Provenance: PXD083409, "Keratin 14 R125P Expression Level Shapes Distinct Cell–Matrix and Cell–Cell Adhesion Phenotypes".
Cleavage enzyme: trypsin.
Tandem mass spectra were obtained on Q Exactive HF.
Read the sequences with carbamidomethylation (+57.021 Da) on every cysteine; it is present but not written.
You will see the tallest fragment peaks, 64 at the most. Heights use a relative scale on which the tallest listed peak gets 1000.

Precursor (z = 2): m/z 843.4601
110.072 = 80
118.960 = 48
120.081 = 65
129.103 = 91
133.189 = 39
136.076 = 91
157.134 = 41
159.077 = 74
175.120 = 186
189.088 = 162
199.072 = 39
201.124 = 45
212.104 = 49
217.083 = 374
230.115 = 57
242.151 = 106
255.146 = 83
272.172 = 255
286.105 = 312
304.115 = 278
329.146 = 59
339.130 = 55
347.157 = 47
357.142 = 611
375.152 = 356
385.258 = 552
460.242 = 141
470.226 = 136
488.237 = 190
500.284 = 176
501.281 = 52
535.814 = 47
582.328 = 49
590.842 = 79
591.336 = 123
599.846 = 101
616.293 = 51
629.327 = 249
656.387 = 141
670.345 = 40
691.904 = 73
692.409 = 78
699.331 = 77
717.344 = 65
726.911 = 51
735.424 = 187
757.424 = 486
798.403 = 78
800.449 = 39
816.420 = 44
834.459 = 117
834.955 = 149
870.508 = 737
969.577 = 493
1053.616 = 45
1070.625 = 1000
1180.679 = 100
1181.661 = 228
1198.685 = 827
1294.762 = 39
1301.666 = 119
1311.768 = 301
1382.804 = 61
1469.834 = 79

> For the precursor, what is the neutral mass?
The expression (m/z − 1.00728) × 2 evaluates to 1684.906 Da.

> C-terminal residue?
R = arginine.

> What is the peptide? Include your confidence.
1. SESALQTVIKEDLPR: 99%

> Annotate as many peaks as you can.
159.077 [int(SA)]; 175.120 [y1]; 189.088 [a2]; 199.072 [b2-H2O]; 201.124 [int(TV)]; 212.104 [int(QT-H2O)]; 217.083 [b2]; 230.115 [int(QT)]; 242.151 [int(LQ)]; 255.146 [y2-NH3]; 272.172 [y2]; 286.105 [b3-H2O]; 304.115 [b3]; 347.157 [a4]; 357.142 [b4-H2O]; 375.152 [b4]; 385.258 [y3]; 460.242 [a5]; 470.226 [b5-H2O]; 488.237 [b5]; 500.284 [y4]; 535.814 [y9++]; 590.842 [y10-H2O++]; 591.336 [y10-NH3++]; 599.846 [y10++]; 616.293 [b6]; 629.327 [y5]; 656.387 [y11++]; 691.904 [y12++]; 692.409 [y12++ isotope]; 699.331 [b7-H2O]; 717.344 [b7]; 726.911 [y13-NH3++]; 735.424 [y13++]; 757.424 [y6]; 798.403 [b8-H2O]; 816.420 [b8]; 834.459 [precursor-H2O++]; 834.955 [precursor-NH3++]; 870.508 [y7]; 969.577 [y8]; 1070.625 [y9]; 1180.679 [y10-H2O]; 1181.661 [y10-NH3]; 1198.685 [y10]; 1301.666 [b12]; 1311.768 [y11]; 1382.804 [y12]; 1469.834 [y13]

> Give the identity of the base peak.
m/z 1070.625 = y9; the last 9 residues (TVIKEDLPR), charge 1+.

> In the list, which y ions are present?
y1, y2, y3, y4, y5, y6, y7, y8, y9, y10, y11, y12 and y13.

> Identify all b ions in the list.
b2, b3, b4, b5, b6, b7, b8 and b12.

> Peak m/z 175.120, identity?
The m/z 175.120 peak is y1, meaning the last residue (R), charge 1+.